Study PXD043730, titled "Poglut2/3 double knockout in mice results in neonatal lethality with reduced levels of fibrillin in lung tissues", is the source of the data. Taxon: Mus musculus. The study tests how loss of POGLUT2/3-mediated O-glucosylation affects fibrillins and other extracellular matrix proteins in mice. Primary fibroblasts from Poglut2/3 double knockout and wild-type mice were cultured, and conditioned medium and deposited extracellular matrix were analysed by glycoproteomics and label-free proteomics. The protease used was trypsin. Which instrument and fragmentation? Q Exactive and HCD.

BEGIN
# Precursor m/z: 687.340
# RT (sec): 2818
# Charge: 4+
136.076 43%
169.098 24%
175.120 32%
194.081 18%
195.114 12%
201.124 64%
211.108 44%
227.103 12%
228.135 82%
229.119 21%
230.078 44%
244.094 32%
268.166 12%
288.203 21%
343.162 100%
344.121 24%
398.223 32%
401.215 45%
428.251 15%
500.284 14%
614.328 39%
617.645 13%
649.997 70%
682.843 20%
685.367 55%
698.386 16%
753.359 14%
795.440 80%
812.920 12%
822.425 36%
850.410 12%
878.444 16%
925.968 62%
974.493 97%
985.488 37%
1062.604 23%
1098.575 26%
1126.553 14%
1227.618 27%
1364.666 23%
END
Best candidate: VQDINDNPPEFLHEIYHANVPER (secure, 99%)
Bond coverage: 15 of 22 | Protein: Cadherin-11 (Cdh11, P55288) | Protein positions: 149-171 | Organism: Mus musculus | Neutral mass: 2745.331 Da
Assignments: 136.076 imm Y | 175.120 y(1) | 195.114 internal PP | 201.124 internal DI-CO | 211.108 b(2)-NH3 | 227.103 internal PE | 228.135 b(2) | 229.119 internal DI | 230.078 internal ND | 244.094 internal QD | 343.162 b(3) | 344.121 internal NDN | 398.223 internal FLH | 401.215 y(3) | 500.284 y(4) | 614.328 y(5) | 617.645 y(15)(3+) | 649.997 y(16)(3+) | 682.843 y(11)(2+) | 685.367 y(6) | 753.359 internal PEFLHE | 812.920 y(13)(2+) | 822.425 y(7) | 925.968 y(15)(2+) | 974.493 y(16)(2+) | 985.488 y(8) | 1098.575 y(9) | 1227.618 y(10) | 1364.666 y(11)